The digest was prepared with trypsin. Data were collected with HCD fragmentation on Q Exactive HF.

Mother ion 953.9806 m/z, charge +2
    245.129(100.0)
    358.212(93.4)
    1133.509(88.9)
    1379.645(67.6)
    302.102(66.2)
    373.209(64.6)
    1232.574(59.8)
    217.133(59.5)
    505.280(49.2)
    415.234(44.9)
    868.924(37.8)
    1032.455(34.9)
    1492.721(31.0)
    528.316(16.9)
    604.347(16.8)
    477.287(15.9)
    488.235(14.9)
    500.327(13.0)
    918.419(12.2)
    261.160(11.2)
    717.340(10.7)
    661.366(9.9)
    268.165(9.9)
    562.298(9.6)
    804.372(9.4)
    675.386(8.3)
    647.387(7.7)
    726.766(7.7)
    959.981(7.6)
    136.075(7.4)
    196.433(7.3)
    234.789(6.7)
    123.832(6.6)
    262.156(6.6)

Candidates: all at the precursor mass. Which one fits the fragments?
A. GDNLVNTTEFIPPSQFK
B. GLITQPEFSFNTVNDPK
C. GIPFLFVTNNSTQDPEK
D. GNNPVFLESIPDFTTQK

C, i.e. GIPFLFVTNNSTQDPEK.

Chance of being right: 0.99
Explained peaks: 217.133 -> internal PF-CO | 245.129 -> internal PF | 261.160 -> internal FL | 268.165 -> b3 | 358.212 -> internal IPF | 373.209 -> y3 | 415.234 -> b4 | 488.235 -> y4 | 505.280 -> internal PFLF | 528.316 -> b5 | 604.347 -> internal PFLFV | 647.387 -> a6 | 675.386 -> b6 | 717.340 -> y6 | 804.372 -> y7 | 868.924 -> y15^2 | 918.419 -> y8 | 1032.455 -> y9 | 1133.509 -> y10 | 1232.574 -> y11 | 1379.645 -> y12 | 1492.721 -> y13